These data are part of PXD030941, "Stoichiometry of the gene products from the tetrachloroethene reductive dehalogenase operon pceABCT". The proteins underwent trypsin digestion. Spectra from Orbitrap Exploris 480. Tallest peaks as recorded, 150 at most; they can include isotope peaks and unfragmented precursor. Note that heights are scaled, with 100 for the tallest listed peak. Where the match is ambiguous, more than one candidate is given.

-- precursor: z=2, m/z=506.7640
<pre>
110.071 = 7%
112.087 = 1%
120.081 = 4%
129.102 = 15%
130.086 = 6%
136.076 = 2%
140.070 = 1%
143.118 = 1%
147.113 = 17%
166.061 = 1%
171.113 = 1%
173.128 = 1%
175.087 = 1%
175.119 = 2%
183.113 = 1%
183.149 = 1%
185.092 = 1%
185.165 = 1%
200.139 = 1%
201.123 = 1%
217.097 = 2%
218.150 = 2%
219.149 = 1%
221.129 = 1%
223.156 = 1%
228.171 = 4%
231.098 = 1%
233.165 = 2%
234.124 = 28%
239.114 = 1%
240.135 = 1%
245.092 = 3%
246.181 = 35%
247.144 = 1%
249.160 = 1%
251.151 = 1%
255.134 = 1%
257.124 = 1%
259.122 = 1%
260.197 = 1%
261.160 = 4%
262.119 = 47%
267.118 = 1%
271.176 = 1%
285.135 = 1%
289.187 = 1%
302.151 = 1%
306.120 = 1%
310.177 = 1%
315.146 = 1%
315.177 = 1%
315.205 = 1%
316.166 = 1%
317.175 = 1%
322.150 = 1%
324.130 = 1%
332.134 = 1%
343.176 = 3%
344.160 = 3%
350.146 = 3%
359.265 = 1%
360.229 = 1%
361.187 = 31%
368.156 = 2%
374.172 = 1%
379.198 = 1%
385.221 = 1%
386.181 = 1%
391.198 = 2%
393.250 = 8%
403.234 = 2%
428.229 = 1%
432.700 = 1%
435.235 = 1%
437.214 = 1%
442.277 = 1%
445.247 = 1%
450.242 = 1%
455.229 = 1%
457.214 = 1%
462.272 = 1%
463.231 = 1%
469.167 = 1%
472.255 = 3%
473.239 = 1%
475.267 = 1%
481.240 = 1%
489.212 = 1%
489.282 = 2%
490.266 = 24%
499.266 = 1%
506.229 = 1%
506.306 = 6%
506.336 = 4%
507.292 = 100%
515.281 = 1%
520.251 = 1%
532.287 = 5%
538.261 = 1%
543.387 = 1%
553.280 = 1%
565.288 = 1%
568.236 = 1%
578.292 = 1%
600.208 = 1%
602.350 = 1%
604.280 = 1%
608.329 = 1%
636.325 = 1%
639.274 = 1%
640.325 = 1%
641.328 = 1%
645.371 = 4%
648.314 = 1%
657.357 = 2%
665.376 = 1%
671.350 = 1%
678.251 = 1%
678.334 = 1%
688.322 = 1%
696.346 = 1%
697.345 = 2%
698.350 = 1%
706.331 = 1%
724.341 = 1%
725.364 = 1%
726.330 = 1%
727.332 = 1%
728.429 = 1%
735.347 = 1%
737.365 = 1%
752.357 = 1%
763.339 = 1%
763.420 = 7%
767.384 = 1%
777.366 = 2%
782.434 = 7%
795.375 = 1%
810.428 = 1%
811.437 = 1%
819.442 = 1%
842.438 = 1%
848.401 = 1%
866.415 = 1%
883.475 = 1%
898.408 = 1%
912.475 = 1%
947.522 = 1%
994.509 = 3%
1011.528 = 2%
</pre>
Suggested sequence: ETHLGWAAK - very strong, 99%
Modifications: none
Molecular formula: C46H69N13O13
Bond coverage: 8 of 8
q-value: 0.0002
Precursor neutral mass: 1011.513 Da
Peptide ends: one end was not made by the enzyme
Peak annotations: 147.113 is y(1), 218.150 is y(2), 289.187 is y(3), 475.267 is y(4), 532.287 is y(5), 645.371 is y(6), 782.434 is y(7), 883.475 is y(8), 231.098 is b(2), 368.156 is b(3), 481.240 is b(4), 538.261 is b(5), 724.341 is b(6), 795.375 is b(7), 866.415 is b(8), 129.102 is y(1)-H2O, 130.086 is y(1)-NH3, 200.139 is y(2)-H2O, 201.123 is y(2)-NH3, 271.176 is y(3)-H2O, 350.146 is b(3)-H2O, 463.231 is b(4)-H2O, 520.251 is b(5)-H2O, 706.331 is b(6)-H2O, 777.366 is b(7)-H2O, 848.401 is b(8)-H2O, 696.346 is a(6), 767.384 is a(7), 110.071 is immonium H